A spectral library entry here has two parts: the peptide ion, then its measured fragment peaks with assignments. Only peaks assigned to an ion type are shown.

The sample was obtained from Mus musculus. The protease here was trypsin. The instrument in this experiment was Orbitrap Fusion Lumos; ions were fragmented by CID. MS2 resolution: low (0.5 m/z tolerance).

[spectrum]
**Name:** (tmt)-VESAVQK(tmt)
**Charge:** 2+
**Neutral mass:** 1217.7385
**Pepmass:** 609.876
#M/Z  Rel. Int.  Annotation
301.2  22  a1+
329.3  38  b1+
376.3  77  y1+
430.4  11  a2+
458.3  57  b2+
487.3  16  y2-NH3+
504.4  59  y2+
527.3  9  b3-H2O+
545.4  31  b3+
546.3  10  b3+ iso1
598.4  12  b4-H2O+
601.1  78  p-H2O++
603.5  31  y3+
616.4  24  b4+
674.5  25  y4+
715.4  100  b5+
716.5  12  b5+ iso1
761.6  54  y5+
762.5  12  y5+ iso1
843.6  42  b6+
872.5  11  y6-H2O+
890.5  75  y6+
891.6  24  y6+ iso1
Posterior probability: 99%

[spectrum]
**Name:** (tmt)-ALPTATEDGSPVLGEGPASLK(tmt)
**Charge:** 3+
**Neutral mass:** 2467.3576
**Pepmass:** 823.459
#M/Z  Rel. Int.  Annotation
376.3  42  y1+
414.3  18  b2+
489.4  31  y2+
550.8  29  y9++
576.4  25  y3+
586.9  23  b10++
626.5  17  b11-H2O++
649.1  82  y11++
683.4  13  b5+
684.7  48  b12++
732.5  23  b13-H2O++
741.6  62  b13++
744.5  54  y5+
745.6  23  y5+ iso1
778.7  18  y14++
783.5  28  y6-H2O+
801.6  100  y6+
802.7  39  y6+ iso1
854.2  18  b16-H2O++
863.1  32  b16++
930.6  24  y7+
981.5  21  b19-H2O++
987.6  76  y8+
988.6  21  y8+ iso1
990.9  26  b19++
1019.3  12  y19-H2O++
1028.5  20  b8+ or y19++
1100.6  23  y9+
1154.6  16  b10-H2O+
1172.6  90  b10+
1173.6  34  b10+ iso1
1296.8  13  y11+
1368.7  25  b12+
1369.7  14  b12+ iso1
1481.8  15  b13+
Posterior probability: 99%